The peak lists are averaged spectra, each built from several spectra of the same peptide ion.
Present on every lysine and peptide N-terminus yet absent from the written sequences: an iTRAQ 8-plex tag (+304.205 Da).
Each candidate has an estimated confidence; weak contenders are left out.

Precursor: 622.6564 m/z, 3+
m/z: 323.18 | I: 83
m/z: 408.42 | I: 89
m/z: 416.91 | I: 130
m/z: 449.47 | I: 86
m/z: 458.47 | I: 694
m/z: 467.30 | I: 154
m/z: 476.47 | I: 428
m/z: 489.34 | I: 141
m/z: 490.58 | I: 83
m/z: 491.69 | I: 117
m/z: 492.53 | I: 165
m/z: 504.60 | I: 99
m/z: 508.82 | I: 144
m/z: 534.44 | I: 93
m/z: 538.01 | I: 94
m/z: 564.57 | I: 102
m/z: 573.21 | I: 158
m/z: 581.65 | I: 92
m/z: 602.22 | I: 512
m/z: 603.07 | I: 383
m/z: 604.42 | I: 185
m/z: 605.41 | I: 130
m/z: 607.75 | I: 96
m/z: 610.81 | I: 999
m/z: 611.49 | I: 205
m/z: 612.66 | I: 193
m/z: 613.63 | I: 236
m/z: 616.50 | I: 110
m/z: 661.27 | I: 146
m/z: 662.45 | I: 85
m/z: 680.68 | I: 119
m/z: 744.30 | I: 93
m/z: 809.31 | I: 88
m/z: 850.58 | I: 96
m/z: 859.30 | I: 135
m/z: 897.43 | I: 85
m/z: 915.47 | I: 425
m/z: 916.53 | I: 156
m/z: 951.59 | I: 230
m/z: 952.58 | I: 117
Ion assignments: 458.47: y9²⁺, 476.47: b6²⁺, 489.34: b2, 508.82: y10²⁺, 616.50: y6, 850.58: b5, 915.47: y9, 916.53: y9 13C, 951.59: b6, 952.58: b6 13C
Suggested sequence: ALPTYTPDSPGDATR
Probability: 90%
Alternatives: nothing close
Calculated mass: 1864.9474 Da | From protein: Transketolase-2, chloroplastic (TKL-2, F4IW47) | Position in protein: 420-434 | Organism: Arabidopsis thaliana

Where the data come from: Sample source (organism): Arabidopsis thaliana. Fragmentation was carried out by CID. MS2 resolution: low (0.5 m/z tolerance).